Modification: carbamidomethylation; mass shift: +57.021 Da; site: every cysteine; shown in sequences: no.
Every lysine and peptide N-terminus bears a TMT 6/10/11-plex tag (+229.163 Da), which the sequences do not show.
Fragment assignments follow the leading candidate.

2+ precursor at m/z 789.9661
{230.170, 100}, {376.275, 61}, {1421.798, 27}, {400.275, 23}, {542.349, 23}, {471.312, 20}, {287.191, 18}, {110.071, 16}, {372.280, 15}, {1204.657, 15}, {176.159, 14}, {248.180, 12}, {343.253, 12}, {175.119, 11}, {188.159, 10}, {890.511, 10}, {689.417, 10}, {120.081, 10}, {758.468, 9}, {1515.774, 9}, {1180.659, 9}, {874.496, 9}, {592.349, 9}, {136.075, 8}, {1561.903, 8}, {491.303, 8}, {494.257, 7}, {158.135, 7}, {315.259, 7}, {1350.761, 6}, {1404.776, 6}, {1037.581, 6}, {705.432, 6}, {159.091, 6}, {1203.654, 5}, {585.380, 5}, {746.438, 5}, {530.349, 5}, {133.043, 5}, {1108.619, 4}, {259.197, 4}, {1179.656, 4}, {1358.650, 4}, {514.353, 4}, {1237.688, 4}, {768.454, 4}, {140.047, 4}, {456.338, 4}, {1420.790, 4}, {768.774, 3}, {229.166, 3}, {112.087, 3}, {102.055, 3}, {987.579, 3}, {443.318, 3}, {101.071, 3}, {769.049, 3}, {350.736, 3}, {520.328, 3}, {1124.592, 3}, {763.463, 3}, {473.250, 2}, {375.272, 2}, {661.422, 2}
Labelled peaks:
y1 +K 376.275
y2 +D 491.303
y3 +T 592.349
y4 +L 705.432
y6 +GQ 890.511
y7 +F 1037.581
y8 +A 1108.619
y9 +A 1179.656
b1 +G 287.191
b2 +I 400.275
b3 +A 471.312
b4 +A 542.349
b5 +F 689.417
b6 +G 746.438
b7 +Q 874.496
b8 +L 987.579
b10 +TD 1203.654
a1 259.197
a2 372.280
a3 443.318
a4 514.353
a5 661.422
immonium Q 101.071
immonium F 120.081
tag ion 230.170
Candidate: GIAAFGQLTDK (99%)
Elemental formula: C66[13C]8H121N15[15N]2O20
Share of listed intensity explained: 58%
Cleavages seen: 10 of 10
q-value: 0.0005

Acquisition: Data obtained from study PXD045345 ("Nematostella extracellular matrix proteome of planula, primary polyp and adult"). Species: Nematostella vectensis. Sample conditions: material: decellularized mesoglea (extracellular matrix). Protease used: trypsin. Instrument for these spectra: Q Exactive.